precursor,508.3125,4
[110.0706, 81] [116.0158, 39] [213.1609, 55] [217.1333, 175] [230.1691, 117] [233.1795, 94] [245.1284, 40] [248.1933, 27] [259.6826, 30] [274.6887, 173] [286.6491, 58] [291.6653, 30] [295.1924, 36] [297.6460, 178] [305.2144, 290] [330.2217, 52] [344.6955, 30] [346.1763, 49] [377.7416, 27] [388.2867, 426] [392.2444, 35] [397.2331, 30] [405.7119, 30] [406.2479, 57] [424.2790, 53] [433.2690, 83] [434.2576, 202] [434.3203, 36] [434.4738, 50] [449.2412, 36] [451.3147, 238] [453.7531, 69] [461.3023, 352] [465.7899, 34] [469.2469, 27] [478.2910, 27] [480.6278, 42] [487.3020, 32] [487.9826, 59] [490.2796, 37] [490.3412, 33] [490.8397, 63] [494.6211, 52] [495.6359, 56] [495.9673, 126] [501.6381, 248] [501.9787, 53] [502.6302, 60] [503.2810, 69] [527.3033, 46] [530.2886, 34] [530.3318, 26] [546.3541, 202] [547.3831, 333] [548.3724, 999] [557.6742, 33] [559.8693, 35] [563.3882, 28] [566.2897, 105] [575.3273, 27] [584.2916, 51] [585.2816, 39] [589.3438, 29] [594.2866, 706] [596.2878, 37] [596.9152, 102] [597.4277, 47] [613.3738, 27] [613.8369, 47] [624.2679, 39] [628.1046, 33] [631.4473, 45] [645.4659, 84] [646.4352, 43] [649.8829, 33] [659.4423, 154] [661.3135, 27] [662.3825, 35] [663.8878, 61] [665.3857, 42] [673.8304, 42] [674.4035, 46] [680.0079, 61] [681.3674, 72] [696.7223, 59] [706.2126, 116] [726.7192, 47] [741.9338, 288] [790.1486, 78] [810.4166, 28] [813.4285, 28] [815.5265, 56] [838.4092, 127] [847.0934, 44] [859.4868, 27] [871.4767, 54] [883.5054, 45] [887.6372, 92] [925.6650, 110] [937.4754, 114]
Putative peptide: [TMTpro]-EC[Carbamidomethyl]PFVIK[TMTpro]PK[TMTpro] [0.99]
Molecular formula: C76[13C]21H159N15[15N]6O22S
Share of listed intensity explained: 40%
Organism: Homo sapiens
Ion assignments: y2^2 274.6887; whole tag 305.2144; b1 434.2576; y1 451.3147; y3^2 490.8397; y4^2 547.3831; y2 548.3724; a2 566.2897; b2 594.2866; y5^2 596.9152; b7^2 741.9338; a4 810.4166; b4 838.4092; b5 937.4754

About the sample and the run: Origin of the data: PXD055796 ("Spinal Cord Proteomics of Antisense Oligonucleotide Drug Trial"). The origin of the sample is Homo sapiens. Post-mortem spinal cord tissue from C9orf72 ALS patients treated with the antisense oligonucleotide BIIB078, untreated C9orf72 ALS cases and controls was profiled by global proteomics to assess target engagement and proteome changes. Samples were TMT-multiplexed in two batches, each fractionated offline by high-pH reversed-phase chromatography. Conditions of this sample: run type: fraction series; material: spinal cord tissue; extract: high-pH reversed-phase peptide fraction; fraction: 28. The proteins underwent trypsin digestion. The mass spectrometer used was Orbitrap Astral, with HCD as the fragmentation method.